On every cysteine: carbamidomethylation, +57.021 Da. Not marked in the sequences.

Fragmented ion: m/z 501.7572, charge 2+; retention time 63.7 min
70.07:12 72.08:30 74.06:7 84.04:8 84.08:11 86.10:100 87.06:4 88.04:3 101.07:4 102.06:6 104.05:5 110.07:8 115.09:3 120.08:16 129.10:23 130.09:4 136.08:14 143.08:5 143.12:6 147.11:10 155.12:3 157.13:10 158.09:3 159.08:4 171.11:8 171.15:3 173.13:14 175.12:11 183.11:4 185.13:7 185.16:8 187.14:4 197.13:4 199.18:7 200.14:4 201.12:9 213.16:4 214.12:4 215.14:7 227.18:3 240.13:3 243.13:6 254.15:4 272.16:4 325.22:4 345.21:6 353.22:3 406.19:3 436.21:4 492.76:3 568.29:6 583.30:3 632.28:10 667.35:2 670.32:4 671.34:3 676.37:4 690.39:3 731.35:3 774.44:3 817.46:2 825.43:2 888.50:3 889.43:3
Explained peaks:
mz,ion
72.08,imm. V
74.06,imm. T
86.10,imm. L/I
104.05,imm. M
120.08,imm. F
136.08,imm. Y
143.12,a(2)+
158.09,y(1)-NH3+
159.08,internal GT
171.11,b(2)+
173.13,internal TV-CO
175.12,y(1)+
183.11,internal TV-H2O
201.12,internal TV
254.15,b(3)-H2O+
272.16,b(3)+
353.22,b(4)-H2O+
436.21,y(7)-H2O++
492.76,parent-H2O++
568.29,y(4)-CH4SO+
632.28,y(4)+
667.35,y(5)-CH4SO+
731.35,y(5)+
825.43,y(7)-CH4SO+
889.43,y(7)+
Candidate sequences:
* LGTVFM(ox)YR (99%)
Mods: oxidation on M6
Chemical formula: C46H71N11O12S
Residues whose order the peaks leave open: F5-Y7

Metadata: Protease for the digest: trypsin.